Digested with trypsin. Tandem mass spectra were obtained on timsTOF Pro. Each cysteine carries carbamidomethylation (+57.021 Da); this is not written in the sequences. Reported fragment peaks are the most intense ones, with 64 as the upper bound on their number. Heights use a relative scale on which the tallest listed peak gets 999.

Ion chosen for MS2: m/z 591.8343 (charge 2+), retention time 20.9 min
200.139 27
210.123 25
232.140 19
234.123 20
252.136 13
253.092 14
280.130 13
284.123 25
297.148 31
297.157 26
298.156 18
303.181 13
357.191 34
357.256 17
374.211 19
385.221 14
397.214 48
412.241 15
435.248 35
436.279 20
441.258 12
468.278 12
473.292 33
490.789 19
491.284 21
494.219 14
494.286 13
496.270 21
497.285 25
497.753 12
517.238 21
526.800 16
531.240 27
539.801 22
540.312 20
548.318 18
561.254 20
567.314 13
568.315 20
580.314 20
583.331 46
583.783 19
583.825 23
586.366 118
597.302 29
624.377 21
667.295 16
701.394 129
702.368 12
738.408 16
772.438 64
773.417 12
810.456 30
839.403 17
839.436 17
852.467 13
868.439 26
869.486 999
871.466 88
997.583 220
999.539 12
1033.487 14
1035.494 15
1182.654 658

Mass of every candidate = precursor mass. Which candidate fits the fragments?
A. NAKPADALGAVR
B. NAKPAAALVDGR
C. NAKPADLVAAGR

C fits best. How many b and y ions match? 7 for A, 6 for B and 11 for C.

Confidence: 99%
Peak assignments: {"869.486": "y9", "997.583": "y10", "701.394": "y7", "586.366": "y6", "772.438": "y8", "583.331": "precursor-17^2", "435.248": "y9^2", "357.191": "y4-17", "473.292": "y5", "597.302": "b6", "200.139": "internal AK", "297.157": "b3-17", "284.123": "internal PAD", "496.270": "b11-17^2", "232.140": "y2", "374.211": "y4", "490.789": "y10-17^2", "852.467": "y9-17", "303.181": "y3", "567.314": "internal PADLVA"}